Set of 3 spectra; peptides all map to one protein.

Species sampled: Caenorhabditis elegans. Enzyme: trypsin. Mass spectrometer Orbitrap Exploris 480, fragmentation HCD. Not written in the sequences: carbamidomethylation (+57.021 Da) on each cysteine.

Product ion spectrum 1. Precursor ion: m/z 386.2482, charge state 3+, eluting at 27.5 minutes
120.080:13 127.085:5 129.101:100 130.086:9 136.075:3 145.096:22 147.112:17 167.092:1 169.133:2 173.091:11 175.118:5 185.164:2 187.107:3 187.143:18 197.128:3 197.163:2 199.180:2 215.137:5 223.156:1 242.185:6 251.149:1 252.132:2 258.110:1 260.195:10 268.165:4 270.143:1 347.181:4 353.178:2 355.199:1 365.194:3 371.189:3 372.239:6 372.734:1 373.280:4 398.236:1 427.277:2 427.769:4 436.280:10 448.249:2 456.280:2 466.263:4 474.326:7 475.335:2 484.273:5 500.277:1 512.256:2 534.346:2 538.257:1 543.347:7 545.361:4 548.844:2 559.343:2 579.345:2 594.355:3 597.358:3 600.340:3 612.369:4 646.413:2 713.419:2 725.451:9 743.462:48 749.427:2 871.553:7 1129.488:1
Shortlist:
  ATIKPTATLLK - 99%
Peak labels: y1+ +K 147.112; y2+ +L 260.195; y3+ +L 373.280; y3++ 187.143; y4+ +T 474.326; y5+ +A 545.361; y6+ +T 646.413; y7+ +P 743.462; y8+ +K 871.553; y8++ 436.280; y10++ +TI 543.347; b2+ +AT 173.091; b6+ 612.369; y1-H2O+ 129.101; y1-NH3+ 130.086; y2-H2O+ 242.185; y7-H2O+ 725.451; y8-H2O++ 427.277; y8-NH3++ 427.769; y10-H2O++ 534.346; b3-H2O+ 268.165; b6-H2O+ 594.355; a2+ 145.096; int. TI-H2O 197.128; int. TI 215.137; int. PTA-H2O 252.132; int. PTA 270.143; int. PTAT 371.189; int. KPTA 398.236; int. PTATL 484.273; int. PTATLL 597.358

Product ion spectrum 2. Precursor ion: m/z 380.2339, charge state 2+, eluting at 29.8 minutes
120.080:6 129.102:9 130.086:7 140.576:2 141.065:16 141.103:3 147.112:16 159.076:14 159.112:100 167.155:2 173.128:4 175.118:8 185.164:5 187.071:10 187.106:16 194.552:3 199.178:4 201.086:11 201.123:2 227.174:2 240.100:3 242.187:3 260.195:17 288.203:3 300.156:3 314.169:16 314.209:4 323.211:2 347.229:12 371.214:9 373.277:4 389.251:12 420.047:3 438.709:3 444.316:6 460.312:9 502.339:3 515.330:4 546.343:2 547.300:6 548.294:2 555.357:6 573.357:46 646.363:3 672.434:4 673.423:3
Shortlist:
  SVEALLK - 99%
Peak labels: y1+ +K 147.112; y2+ +L 260.195; y3+ +L 373.277; y4+ +A 444.316; y5+ +E 573.357; b2+ +SV 187.106; y1-H2O+ 129.102; y1-NH3+ 130.086; y2-H2O+ 242.187; a2+ 159.112; int. LL-CO 199.178; int. EA 201.086; int. LL 227.174; int. VEA 300.156; int. EAL 314.169

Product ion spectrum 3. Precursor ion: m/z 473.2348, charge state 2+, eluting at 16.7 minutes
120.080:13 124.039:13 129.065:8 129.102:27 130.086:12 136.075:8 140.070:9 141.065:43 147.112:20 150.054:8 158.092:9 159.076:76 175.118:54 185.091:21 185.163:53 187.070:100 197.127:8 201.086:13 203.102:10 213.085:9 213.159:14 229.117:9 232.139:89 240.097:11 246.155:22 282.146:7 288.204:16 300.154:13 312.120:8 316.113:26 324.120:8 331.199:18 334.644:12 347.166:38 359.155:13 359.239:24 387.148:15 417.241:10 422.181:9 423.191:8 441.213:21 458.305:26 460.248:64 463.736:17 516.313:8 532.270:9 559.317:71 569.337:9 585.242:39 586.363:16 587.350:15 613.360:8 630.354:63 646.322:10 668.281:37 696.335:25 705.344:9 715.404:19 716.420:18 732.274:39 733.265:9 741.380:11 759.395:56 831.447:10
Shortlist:
  GEEAVIDGR - 99%
Peak labels: y1+ +R 175.118; y2+ +G 232.139; y3+ +D 347.166; y4+ +I 460.248; y5+ +V 559.317; y6+ +A 630.354; y7+ +E 759.395; b2+ +GE 187.070; b3+ +E 316.113; b4+ +A 387.148; y1-NH3+ 158.092; y7-H2O+ 741.380; a2+ 159.076; a4+ 359.155; int. VI-CO 185.163; int. EA 201.086; int. VI 213.159; int. ID 229.117; int. EAV-H2O 282.146; int. EAV 300.154

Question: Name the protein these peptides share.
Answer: Multifunctional protein pyr-1 (pyr-1, Q18990).